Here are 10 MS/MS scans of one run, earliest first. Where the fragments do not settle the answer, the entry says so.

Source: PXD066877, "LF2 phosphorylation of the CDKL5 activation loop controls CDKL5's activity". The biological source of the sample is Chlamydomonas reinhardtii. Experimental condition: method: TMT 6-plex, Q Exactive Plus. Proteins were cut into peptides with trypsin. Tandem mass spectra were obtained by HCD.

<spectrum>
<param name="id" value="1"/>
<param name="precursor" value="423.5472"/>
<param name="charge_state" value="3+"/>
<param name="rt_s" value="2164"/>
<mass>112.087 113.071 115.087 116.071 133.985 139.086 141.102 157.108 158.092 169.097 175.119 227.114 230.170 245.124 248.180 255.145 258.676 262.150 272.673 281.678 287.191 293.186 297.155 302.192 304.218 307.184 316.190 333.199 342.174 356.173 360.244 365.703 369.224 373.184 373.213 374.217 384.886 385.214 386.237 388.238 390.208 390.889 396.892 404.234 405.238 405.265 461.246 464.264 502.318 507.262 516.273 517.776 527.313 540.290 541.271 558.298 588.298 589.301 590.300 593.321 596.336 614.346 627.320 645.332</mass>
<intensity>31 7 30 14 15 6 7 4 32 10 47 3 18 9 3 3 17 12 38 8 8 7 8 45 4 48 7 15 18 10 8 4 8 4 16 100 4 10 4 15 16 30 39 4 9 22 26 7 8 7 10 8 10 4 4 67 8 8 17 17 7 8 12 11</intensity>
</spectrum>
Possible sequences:
  [+229.1629]-GTRS[+79.9663]PAQSR | secure
Mods: a TMT 6/10/11-plex tag on the N-terminus and phosphorylation on S4; Neutral mass: 1267.620 Da
Peak identities: y1 +R = 175.119 | y2 +S = 262.150 | y3 +Q = 390.208 | y4 +A = 461.246 | y5 +P = 558.298 | b1 +[+229.1629]-G = 287.191 | b2 +T = 388.238 | b3^2+ +R = 272.673 | b4^2+ +S[+79.9663] = 356.173 | y1-H2O = 157.108 | y1-NH3 = 158.092 | y2-NH3 = 245.124 | y3-NH3 = 373.184 | y5-H2O = 540.290 | y5-NH3 = 541.271 | y6-H3PO4 = 627.320 | b3-NH3 = 527.313 | b4-H3PO4^2+ = 307.184 | a2 = 360.244 | parent-H3PO4^3+ = 390.889 | PAQ internal = 297.155 | immonium R-NH3 = 112.087 | cleaved tag = 230.170

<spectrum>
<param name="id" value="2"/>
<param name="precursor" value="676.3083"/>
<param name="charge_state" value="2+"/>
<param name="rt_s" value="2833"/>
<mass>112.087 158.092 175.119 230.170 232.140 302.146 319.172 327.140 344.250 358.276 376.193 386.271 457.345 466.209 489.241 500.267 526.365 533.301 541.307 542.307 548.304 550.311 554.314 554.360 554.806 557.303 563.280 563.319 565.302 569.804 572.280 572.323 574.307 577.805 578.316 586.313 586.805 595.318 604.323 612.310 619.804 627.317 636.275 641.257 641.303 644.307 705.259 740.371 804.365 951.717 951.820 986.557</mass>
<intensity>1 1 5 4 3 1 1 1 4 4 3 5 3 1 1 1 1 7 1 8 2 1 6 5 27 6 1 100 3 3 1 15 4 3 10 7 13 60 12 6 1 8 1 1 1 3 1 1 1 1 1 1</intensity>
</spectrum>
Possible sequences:
  [+229.1629]-RVS[+79.9663]M[+15.9949]SM[+15.9949]SGR | favoured
  [+229.1629]-RVSM[+15.9949]S[+79.9663]M[+15.9949]SGR | outside chance
Positional isomers that this scan does not fully resolve.
Neutral mass: 1350.602 Da
Peak identities for the first candidate: y1 +R = 175.119 | y2 +G = 232.140 | y3 +S = 319.172 | y4 +M[+15.9949] = 466.209 | b1 +[+229.1629]-R = 386.271 | y1-NH3 = 158.092 | y3-NH3 = 302.146 | y5-CH4SO = 489.241 | y6-CH4SO = 636.275 | b3-H3PO4 = 554.360 | a1 = 358.276 | a2 = 457.345 | parent-H3PO4^2+ = 627.317 | parent-CH4SO^2+ = 644.307 | immonium R-NH3 = 112.087 | cleaved tag = 230.170

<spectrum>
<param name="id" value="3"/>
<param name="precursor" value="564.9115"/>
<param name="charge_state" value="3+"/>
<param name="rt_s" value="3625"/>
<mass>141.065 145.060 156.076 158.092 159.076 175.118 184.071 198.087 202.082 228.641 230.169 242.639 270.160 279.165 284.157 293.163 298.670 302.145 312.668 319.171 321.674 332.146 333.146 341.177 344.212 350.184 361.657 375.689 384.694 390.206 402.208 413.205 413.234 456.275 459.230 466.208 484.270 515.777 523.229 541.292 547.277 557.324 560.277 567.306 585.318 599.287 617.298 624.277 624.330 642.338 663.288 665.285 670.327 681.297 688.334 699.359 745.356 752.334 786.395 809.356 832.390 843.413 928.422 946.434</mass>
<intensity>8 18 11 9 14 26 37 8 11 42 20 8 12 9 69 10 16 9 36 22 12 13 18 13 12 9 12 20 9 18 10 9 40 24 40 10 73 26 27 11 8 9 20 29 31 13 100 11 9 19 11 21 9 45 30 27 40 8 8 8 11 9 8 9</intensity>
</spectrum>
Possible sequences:
  [+229.1629]-GGS[+79.9663]ATGGSGAGTGM[+15.9949]GSR | secure
Mods: a TMT 6/10/11-plex tag on the N-terminus, phosphorylation on S3 and oxidation on M14; Neutral mass: 1691.713 Da
Peak identities: y1 +R = 175.118 | y3 +GS = 319.171 | y4 +M[+15.9949] = 466.208 | y5 +G = 523.229 | y6 +T = 624.277 | y7 +G = 681.297 | y8 +A = 752.334 | y9 +G = 809.356 | b2 +[+229.1629]-GG = 344.212 | y1-NH3 = 158.092 | y3-NH3 = 302.145 | y4-CH4SO = 402.208 | y5-CH4SO = 459.230 | y6-CH4SO = 560.277 | y7-CH4SO = 617.298 | y7-H2O = 663.288 | y7-H2O^2+ = 332.146 | y8-CH4SO = 688.334 | y9-CH4SO = 745.356 | y10-CH4SO = 832.390 | y12-CH4SO = 946.434 | b3-H3PO4 = 413.234 | b4-H3PO4 = 484.270 | b5-H3PO4 = 585.318 | b5-H2O = 665.285 | b6-H3PO4 = 642.338 | b7-H3PO4 = 699.359 | b8-H3PO4 = 786.395 | b9-H3PO4 = 843.413 | GGS-H2O internal = 184.071 | GGS internal = 202.082 | cleaved tag = 230.169

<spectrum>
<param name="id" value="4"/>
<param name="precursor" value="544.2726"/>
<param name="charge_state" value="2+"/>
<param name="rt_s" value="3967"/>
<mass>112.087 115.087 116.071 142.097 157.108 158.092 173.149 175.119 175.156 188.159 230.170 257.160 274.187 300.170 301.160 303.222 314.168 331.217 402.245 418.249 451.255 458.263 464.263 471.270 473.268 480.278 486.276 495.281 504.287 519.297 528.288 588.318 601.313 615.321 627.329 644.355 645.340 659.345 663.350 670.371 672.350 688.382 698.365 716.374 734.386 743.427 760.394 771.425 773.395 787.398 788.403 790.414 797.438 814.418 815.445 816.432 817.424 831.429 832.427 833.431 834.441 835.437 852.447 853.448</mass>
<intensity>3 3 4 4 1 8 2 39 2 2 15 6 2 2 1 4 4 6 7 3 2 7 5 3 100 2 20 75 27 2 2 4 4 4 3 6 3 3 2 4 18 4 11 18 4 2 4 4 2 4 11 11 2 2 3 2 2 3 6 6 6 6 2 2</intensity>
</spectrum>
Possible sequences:
  [+229.1629]-TSTS[+79.9663]GAVR | secure
Mods: a TMT 6/10/11-plex tag on the N-terminus and phosphorylation on S4; Neutral mass: 1086.531 Da
Peak identities: y1 +R = 175.119 | y2 +V = 274.187 | y4 +GA = 402.245 | b1 +[+229.1629]-T = 331.217 | b2 +S = 418.249 | b3 +T = 519.297 | y1-H2O = 157.108 | y1-NH3 = 158.092 | y2-NH3 = 257.160 | y5-H3PO4 = 471.270 | y7-H3PO4 = 659.345 | b4-H3PO4 = 588.318 | b5-H3PO4 = 645.340 | b6-H3PO4 = 716.374 | b7-H3PO4 = 815.445 | a1 = 303.222 | parent-H3PO4^2+ = 495.281 | immonium R-NH3 = 112.087 | cleaved tag = 230.170

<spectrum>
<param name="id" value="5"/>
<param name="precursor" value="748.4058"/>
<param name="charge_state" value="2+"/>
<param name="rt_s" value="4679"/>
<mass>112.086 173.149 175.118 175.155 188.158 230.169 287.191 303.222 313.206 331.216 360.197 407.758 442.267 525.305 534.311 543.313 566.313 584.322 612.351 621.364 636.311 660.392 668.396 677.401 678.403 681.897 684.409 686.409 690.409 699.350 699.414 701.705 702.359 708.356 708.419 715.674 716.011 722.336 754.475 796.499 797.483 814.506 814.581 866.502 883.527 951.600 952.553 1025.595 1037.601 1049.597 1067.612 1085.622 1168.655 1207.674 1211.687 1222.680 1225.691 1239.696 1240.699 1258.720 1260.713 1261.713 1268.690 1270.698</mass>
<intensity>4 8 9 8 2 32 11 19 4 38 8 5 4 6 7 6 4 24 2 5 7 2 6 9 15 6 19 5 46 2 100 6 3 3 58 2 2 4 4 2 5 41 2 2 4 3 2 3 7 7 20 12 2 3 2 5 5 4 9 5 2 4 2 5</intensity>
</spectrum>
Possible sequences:
  [+229.1629]-TPSS[+79.9663]PK[+229.1629]GGAR | secure
Mods: a TMT 6/10/11-plex tag on the N-terminus, phosphorylation on S4 and a TMT 6/10/11-plex tag on K6; Neutral mass: 1494.797 Da
Peak identities: y1 +R = 175.118 | y4 +GGA = 360.197 | y6 +PK[+229.1629] = 814.506 | y6^2+ = 407.758 | b1 +[+229.1629]-T = 331.216 | y6-NH3 = 797.483 | y7-H3PO4 = 883.527 | y7-H3PO4^2+ = 442.267 | y9-H3PO4 = 1067.612 | y9-H3PO4^2+ = 534.311 | b4-H3PO4 = 584.322 | a1 = 303.222 | parent-H3PO4^2+ = 699.414 | immonium R-NH3 = 112.086 | cleaved tag = 230.169

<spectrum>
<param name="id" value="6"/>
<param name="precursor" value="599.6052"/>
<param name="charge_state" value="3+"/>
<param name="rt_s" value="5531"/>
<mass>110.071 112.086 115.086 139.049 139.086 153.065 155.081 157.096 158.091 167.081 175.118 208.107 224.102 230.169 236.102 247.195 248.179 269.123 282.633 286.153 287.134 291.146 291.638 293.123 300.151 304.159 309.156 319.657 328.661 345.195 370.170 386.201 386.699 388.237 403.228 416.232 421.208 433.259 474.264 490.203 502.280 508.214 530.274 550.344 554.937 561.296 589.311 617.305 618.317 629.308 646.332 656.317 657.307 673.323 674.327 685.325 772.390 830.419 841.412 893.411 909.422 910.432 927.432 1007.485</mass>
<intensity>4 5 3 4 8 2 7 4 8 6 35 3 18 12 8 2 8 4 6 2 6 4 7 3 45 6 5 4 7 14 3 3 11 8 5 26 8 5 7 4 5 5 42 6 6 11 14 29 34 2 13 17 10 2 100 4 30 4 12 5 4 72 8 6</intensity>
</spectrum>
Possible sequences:
  [+229.1629]-DANSGPSS[+79.9663]PGGSAVER | secure
Mods: a TMT 6/10/11-plex tag on the N-terminus and phosphorylation on S8; Neutral mass: 1795.794 Da
Peak identities: y1 +R = 175.118 | y2 +E = 304.159 | y3 +V = 403.228 | y4 +A = 474.264 | y5 +S = 561.296 | y6 +G = 618.317 | y8 +PG = 772.390 | y8^2+ = 386.699 | b1 +[+229.1629]-D = 345.195 | b2 +A = 416.232 | b3 +N = 530.274 | b4 +S = 617.305 | b5 +G = 674.327 | y1-NH3 = 158.091 | y2-H2O = 286.153 | y2-NH3 = 287.134 | y3-NH3 = 386.201 | y9-H3PO4 = 841.412 | y9-H3PO4^2+ = 421.208 | b5-H2O = 656.317 | b5-NH3 = 657.307 | b8-H3PO4 = 927.432 | a2 = 388.237 | a3 = 502.280 | a4 = 589.311 | a5 = 646.332 | GP internal = 155.081 | AVE internal = 300.151 | PGGSA internal = 370.170 | immonium R-NH3 = 112.086 | cleaved tag = 230.169

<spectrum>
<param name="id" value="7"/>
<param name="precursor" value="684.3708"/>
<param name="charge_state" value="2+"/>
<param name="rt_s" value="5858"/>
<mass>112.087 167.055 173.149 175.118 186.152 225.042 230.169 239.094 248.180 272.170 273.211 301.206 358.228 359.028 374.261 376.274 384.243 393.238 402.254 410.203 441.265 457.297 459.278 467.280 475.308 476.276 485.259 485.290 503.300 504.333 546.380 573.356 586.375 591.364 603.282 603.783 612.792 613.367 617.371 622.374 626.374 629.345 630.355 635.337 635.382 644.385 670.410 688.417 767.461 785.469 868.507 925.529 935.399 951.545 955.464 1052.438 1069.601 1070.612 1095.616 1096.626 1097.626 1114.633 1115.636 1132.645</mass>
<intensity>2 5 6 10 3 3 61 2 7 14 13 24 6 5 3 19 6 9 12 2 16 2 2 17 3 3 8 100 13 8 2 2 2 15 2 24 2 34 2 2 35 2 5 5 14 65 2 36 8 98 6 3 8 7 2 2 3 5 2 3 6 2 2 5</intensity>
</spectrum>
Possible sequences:
  [+229.1629]-ATT[+79.9663]PPSQK[+229.1629] | secure
Mods: a TMT 6/10/11-plex tag on the N-terminus, phosphorylation on T3 and a TMT 6/10/11-plex tag on K8; Neutral mass: 1366.727 Da
Peak identities: y1 +K[+229.1629] = 376.274 | y2 +Q = 504.333 | y3 +S = 591.364 | y4 +P = 688.417 | y5 +P = 785.469 | y5^2+ = 393.238 | b1 +[+229.1629]-A = 301.206 | b2 +T = 402.254 | y3-H2O = 573.356 | y4-H2O = 670.410 | y5-H2O = 767.461 | y6-H3PO4 = 868.507 | b2-H2O = 384.243 | b3-H3PO4 = 485.290 | a1 = 273.211 | a2 = 374.261 | parent-H3PO4^2+ = 635.382 | PPSQ internal = 410.203 | cleaved tag = 230.169

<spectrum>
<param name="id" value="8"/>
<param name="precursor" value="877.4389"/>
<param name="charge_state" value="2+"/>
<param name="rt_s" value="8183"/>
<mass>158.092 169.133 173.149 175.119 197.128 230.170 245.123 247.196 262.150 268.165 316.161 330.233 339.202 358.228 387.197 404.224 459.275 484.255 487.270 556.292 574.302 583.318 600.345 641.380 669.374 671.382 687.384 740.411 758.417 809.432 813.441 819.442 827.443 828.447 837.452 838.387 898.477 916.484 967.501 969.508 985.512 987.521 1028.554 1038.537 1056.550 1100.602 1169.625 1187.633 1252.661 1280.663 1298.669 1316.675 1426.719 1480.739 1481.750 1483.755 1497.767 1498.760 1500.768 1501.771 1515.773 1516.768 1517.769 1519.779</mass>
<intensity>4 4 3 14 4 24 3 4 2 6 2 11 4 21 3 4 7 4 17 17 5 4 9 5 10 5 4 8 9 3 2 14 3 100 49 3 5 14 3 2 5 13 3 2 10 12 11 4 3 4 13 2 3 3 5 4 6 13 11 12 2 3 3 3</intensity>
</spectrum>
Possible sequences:
  [+229.1629]-QES[+79.9663]LASASAPVAASR | secure
Mods: a TMT 6/10/11-plex tag on the N-terminus and phosphorylation on S3; Neutral mass: 1752.863 Da
Peak identities: y1 +R = 175.119 | y2 +S = 262.150 | y4 +AA = 404.224 | y6 +PV = 600.345 | y7 +A = 671.382 | y8 +S = 758.417 | y10 +SA = 916.484 | y11 +A = 987.521 | y12 +L = 1100.602 | b1 +[+229.1629]-Q = 358.228 | b2 +E = 487.270 | b5 +S[+79.9663]LA = 838.387 | y1-NH3 = 158.092 | y2-NH3 = 245.123 | y3-NH3 = 316.161 | y4-NH3 = 387.197 | y6-NH3 = 583.318 | y11-H2O = 969.508 | y13-H3PO4 = 1169.625 | y14-H3PO4 = 1298.669 | b3-H3PO4 = 556.292 | b4-H3PO4 = 669.374 | b5-H3PO4 = 740.411 | b6-H3PO4 = 827.443 | b7-H3PO4 = 898.477 | b8-H3PO4 = 985.512 | b9-H3PO4 = 1056.550 | b11-H3PO4 = 1252.661 | a1 = 330.233 | a2 = 459.275 | parent-H3PO4^2+ = 828.447 | PV-CO internal = 169.133 | PV internal = 197.128 | APV internal = 268.165 | APVA internal = 339.202 | cleaved tag = 230.170

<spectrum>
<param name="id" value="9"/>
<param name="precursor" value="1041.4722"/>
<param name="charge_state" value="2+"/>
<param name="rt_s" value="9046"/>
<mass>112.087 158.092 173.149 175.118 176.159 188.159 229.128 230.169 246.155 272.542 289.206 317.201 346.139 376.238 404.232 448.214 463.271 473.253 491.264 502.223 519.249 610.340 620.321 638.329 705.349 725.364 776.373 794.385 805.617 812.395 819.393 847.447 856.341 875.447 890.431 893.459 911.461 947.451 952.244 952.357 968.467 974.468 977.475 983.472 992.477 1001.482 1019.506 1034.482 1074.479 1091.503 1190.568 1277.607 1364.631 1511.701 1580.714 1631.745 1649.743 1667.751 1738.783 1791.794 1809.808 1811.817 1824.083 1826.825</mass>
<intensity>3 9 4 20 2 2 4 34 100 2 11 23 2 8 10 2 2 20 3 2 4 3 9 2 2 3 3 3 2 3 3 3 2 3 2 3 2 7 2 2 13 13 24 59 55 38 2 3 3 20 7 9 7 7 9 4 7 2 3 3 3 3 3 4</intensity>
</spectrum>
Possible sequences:
  [+229.1629]-SSS[+79.9663]FSSVGSGANSVASDAR | uncertain
  [+229.1629]-SSSFS[+79.9663]SVGSGANSVASDAR | outside chance
  [+229.1629]-SSSFSS[+79.9663]VGSGANSVASDAR | outside chance
Positional isomers that this scan does not fully resolve.
Neutral mass: 2080.930 Da
Peak identities for the first candidate: y1 +R = 175.118 | y2 +A = 246.155 | y4 +SD = 448.214 | y5 +A = 519.249 | y7 +SV = 705.349 | y8 +N = 819.393 | y9 +A = 890.431 | y10 +G = 947.451 | y11 +S = 1034.482 | y12 +G = 1091.503 | y13 +V = 1190.568 | y14 +S = 1277.607 | y15 +S = 1364.631 | y16 +F = 1511.701 | b1 +[+229.1629]-S = 317.201 | b2 +S = 404.232 | y1-NH3 = 158.092 | y2-NH3 = 229.128 | y5-NH3 = 502.223 | y12-NH3 = 1074.479 | y17-H3PO4 = 1580.714 | y18-H3PO4 = 1667.751 | b3-H3PO4 = 473.253 | b4-H3PO4 = 620.321 | b6-H3PO4 = 794.385 | b7-H3PO4 = 893.459 | a1 = 289.206 | a2 = 376.238 | parent-H3PO4^2+ = 992.477 | immonium R-NH3 = 112.087 | cleaved tag = 230.169

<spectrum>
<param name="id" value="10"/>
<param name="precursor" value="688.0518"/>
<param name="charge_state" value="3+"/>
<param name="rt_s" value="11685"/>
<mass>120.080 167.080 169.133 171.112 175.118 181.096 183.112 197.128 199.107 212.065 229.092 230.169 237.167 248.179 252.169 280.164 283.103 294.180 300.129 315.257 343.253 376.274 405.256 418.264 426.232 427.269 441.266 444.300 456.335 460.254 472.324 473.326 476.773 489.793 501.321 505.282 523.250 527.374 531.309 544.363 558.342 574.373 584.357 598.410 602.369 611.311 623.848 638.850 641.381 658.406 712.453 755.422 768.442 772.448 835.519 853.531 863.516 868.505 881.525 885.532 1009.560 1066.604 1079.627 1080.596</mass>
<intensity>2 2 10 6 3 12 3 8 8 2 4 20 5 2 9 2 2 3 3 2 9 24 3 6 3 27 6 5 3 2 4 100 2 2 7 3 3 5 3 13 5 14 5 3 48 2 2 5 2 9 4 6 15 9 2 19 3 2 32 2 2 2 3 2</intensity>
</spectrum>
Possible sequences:
  [+229.1629]-LTGTPS[+79.9663]LPTLNNAPK[+229.1629] | secure
Mods: a TMT 6/10/11-plex tag on the N-terminus, phosphorylation on S6 and a TMT 6/10/11-plex tag on K15; Neutral mass: 2061.134 Da
Peak identities: y1 +K[+229.1629] = 376.274 | y2 +P = 473.326 | y2^2+ = 237.167 | y3 +A = 544.363 | y4 +N = 658.406 | y5 +N = 772.448 | y6 +L = 885.532 | b1 +[+229.1629]-L = 343.253 | b2 +T = 444.300 | b3 +G = 501.321 | b4 +T = 602.369 | y4-NH3 = 641.381 | y5-NH3 = 755.422 | y6-NH3 = 868.505 | y8-NH3 = 1066.604 | b4-H2O = 584.357 | b6-H3PO4 = 768.442 | b7-H3PO4 = 881.525 | b9-H3PO4 = 1079.627 | a1 = 315.257 | a4 = 574.373 | TP-CO internal = 171.112 | TP-H2O internal = 181.096 | TP internal = 199.107 | NN internal = 229.092 | NNA internal = 300.129 | PTLN internal = 426.232 | PTLNNA internal = 611.311 | cleaved tag = 230.169